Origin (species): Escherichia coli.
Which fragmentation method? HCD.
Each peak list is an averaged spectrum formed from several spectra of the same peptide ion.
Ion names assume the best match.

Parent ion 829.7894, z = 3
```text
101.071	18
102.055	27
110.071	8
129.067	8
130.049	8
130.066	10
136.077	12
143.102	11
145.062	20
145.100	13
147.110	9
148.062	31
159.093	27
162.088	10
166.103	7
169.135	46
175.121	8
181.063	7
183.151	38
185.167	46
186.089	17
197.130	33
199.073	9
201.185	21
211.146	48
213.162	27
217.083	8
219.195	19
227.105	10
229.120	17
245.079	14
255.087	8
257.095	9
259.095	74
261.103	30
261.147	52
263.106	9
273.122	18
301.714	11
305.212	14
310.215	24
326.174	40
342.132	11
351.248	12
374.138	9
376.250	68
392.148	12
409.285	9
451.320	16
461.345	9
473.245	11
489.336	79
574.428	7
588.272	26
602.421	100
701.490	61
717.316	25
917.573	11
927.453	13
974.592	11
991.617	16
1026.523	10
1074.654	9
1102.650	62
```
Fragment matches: y1 148.062; y2 261.147; b1 376.250; b2 489.336; b3 602.421; b4 701.490; b6 917.573; b7 974.592; b8 1102.650; y1-H2O 130.049; a2 461.345; a3 574.428; a8 1074.654; SGQ internal 273.122; PLV internal 310.215; PVE internal 326.174; DEP internal 342.132; EFD-H2O internal 374.138; EFD internal 392.148; PLVV internal 409.285; PVEF internal 473.245; PVEFD internal 588.272; PVEFDE internal 717.316; immonium Q 101.071; immonium E 102.055; intact tag 305.212
Proposed peptide: [+304.2054]-AILVESGQPVEFDEPLVVIE
Chance of being right: 0.90
Mods: an iTRAQ 8-plex tag on the N-terminus; Molecular formula: C107[13C]7H183N24[15N]O36; From protein: Biotin carboxyl carrier protein of acetyl-CoA carboxylase (accB, P0ABD8); Taxon: Escherichia coli